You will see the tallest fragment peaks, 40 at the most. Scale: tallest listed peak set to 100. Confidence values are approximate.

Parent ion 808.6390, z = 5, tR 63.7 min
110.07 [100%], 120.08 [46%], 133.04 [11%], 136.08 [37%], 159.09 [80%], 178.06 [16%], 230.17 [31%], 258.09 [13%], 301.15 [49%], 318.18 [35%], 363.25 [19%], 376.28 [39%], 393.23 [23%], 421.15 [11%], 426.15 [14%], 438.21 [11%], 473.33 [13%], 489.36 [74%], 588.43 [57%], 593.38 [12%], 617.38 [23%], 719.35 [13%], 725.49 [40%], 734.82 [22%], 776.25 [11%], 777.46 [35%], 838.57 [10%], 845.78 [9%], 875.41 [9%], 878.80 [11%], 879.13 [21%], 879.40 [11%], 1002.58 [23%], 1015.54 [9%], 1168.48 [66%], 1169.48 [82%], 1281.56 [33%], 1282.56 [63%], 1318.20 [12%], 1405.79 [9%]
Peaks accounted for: 376.28 -> y1 +K(+229.16), 489.36 -> y2 +L, 588.43 -> y3 +V, 725.49 -> y4 +H, 363.25 -> y4^2, 838.57 -> y5 +I, 1405.79 -> y9, 426.15 -> b3 +C(+57.02)QH, 845.78 -> b18^3, 878.80 -> b19^3 +V, 133.04 -> a1, 421.15 -> int PC(+57.02)Y, 110.07 -> imm(H), 120.08 -> imm(F), 136.08 -> imm(Y), 230.17 -> cleaved tag, 879.13 -> b19^3 isotope
Likeliest peptide: C(+57.02)QHSVLGDFK(+229.16)PYK(+229.16)PGQAYVPC(+57.02)YFIHVLK(+229.16)
Match confidence: probable
Molecular formula: C181[13C]12H291N42[15N]3O45S2
Calculated monoisotopic mass: 4038.1621 Da
Mass error: -0.9 ppm
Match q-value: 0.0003
Source protein: Glycine N-methyltransferase (Gnmt, Q9QXF8)
Position in protein: 263-290
Neutral mass: 4038.159 Da

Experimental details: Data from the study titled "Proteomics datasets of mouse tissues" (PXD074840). Source species: Mus musculus. Experimental condition: strain: C57BL/6N; sex: male and female mixed in TMT set. Cleavage enzyme: trypsin. Fragmentation by HCD; spectra measured on Orbitrap Exploris 240.